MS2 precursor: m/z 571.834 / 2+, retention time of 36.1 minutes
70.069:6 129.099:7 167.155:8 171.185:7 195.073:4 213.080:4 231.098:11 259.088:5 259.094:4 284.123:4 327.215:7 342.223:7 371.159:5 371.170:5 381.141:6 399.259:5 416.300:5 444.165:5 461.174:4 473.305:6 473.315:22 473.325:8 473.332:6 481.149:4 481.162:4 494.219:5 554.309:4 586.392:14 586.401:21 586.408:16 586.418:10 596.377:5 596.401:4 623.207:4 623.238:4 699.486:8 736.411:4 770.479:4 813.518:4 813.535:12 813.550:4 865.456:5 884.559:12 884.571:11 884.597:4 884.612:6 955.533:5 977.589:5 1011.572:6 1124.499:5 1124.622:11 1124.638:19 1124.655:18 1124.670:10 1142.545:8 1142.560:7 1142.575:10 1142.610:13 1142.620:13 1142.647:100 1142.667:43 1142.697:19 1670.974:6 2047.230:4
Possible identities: {"EEANILGRKI": "almost certain"}
Modified residues: none
Formula: C49H87N15O16
Theoretical neutral mass: 1141.6455 Da
Intensity explained: 17%
Bonds covered: 7 of 9
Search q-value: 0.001
Interpreted peaks: a2 at 231.098 | b2 at 259.094 | y3 at 416.300 | b4 at 444.165 | y4 at 473.315 | y5 at 586.401 | y6 at 699.486 | y7 at 813.535 | b8-H2O at 865.456 | y8 at 884.571 | b9 at 1011.572

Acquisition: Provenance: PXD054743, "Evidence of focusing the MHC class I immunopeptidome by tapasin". Sample: Homo sapiens. Recorded for this sample: strain: LCL 721.220; material: B-lymphoblast cell line; genotype: HLA-B*44:02 with tapasin; extract: MHC class I immunoaffinity purified peptides, acid eluted; fraction: 6. There was no protease digestion in this experiment. Acquisition instrument: TripleTOF 5600.